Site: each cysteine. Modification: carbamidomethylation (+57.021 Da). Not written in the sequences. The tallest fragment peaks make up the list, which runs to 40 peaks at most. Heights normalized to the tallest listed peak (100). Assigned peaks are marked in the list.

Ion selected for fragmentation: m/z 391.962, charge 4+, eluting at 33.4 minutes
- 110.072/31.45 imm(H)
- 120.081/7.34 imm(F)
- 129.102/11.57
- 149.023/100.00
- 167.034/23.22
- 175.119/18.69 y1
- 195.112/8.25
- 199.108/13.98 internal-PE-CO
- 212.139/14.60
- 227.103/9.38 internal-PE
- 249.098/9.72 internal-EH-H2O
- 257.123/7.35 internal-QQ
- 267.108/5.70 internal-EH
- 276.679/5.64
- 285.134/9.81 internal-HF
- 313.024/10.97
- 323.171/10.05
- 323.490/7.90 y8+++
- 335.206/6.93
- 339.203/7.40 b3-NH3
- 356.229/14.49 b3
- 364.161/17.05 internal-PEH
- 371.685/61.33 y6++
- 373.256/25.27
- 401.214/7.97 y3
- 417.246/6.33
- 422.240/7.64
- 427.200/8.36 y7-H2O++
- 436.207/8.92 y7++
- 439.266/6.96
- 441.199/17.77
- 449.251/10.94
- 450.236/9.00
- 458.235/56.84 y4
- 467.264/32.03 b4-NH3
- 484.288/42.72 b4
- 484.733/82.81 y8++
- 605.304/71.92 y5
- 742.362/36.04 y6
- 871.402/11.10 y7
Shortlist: {"KVQQLPEHFGPER": "99%"}
Modifications: none
Molecular formula: C70H109N21O20
Explained intensity: 68%
Residues whose order the peaks leave open: K1-Q3, P11-E12

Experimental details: Sample organism: Homo sapiens. Digestion of the proteins employed trypsin. Fragmentation technique: HCD.